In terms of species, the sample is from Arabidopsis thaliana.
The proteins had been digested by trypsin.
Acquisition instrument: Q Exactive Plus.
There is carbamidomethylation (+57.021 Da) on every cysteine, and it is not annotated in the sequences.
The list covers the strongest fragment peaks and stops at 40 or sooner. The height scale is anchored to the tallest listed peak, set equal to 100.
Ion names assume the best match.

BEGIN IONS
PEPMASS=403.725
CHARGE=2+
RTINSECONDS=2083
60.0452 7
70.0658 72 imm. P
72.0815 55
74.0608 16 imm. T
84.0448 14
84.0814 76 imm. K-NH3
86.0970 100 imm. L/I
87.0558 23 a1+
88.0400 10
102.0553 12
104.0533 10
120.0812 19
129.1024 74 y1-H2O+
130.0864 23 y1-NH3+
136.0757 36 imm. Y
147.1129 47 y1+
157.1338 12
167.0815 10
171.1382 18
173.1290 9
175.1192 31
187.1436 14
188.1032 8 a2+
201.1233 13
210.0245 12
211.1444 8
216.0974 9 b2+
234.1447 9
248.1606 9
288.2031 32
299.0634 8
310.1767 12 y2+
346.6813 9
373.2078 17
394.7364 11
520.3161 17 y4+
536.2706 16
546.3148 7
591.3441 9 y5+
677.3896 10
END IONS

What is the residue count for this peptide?
The peptide has 7 residues.

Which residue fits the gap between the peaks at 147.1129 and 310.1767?
They sit 163.0638 apart, and that matches tyrosine (Y) (residue mass 163.0633).

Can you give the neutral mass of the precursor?
805.435 Da, calculated as (m/z − 1.00728) × 2.

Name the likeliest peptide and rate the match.
NTAPLYK
How sure: 95%
Lower-ranked matches: -

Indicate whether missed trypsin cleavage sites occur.
No.

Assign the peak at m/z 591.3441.
m/z 591.3441: y5+, the last 5 residues (APLYK), charge 1+.